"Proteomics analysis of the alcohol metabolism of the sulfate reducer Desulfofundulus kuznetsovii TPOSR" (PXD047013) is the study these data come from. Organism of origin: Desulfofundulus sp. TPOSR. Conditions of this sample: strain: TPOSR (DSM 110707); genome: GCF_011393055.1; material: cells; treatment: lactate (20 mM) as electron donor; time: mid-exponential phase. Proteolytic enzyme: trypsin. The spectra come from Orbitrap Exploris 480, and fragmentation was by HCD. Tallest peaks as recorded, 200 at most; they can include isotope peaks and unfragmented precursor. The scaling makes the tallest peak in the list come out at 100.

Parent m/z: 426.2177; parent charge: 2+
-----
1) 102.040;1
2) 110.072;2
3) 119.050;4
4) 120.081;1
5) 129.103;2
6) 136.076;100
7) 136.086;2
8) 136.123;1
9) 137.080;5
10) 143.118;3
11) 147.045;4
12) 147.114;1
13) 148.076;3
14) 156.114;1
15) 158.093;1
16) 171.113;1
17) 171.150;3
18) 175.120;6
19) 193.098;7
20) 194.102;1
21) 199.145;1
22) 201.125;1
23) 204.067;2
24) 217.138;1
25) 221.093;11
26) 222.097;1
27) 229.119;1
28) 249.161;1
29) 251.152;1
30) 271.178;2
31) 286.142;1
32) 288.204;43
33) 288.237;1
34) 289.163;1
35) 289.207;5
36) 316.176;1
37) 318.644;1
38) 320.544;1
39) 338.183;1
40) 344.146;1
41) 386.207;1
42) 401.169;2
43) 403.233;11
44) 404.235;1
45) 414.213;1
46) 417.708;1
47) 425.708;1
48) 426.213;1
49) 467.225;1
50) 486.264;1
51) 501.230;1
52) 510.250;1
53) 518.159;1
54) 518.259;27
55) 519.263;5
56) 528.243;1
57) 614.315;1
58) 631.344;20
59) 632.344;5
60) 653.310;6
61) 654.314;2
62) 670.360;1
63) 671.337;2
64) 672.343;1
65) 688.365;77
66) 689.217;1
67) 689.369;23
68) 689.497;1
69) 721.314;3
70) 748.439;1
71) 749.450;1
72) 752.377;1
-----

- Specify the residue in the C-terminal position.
  R (arginine).

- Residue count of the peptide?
  Residues: 7.

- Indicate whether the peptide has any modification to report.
  Negative.

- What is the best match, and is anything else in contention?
  - YGIDDLR, probability 0.99

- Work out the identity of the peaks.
  136.08: immonium Y
137.08: immonium Y isotope
143.12: internal-GI-CO
158.09: y1-NH3
171.11: internal-GI
175.12: y1
193.10: a2
194.10: a2 isotope
201.13: internal-ID-CO
221.09: b2
222.10: b2 isotope
229.12: internal-ID
271.18: y2-NH3
286.14: internal-GID
288.20: y2
289.21: y2 isotope
316.18: y5++
344.15: internal-IDD
386.21: y3-NH3
401.17: internal-GIDD
403.23: y3
404.24: y3 isotope
417.71: precursor-NH3++
501.23: y4-NH3
518.26: y4
519.26: y4 isotope
614.32: y5-NH3
631.34: y5
632.34: y5 isotope
670.36: y6-H2O
671.34: y6-NH3
672.34: y6-NH3 isotope
688.37: y6
689.37: y6 isotope

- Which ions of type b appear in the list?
  b2.

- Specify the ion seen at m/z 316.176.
  It is y5++ at m/z 316.176: the last 5 residues (IDDLR), charge 2+.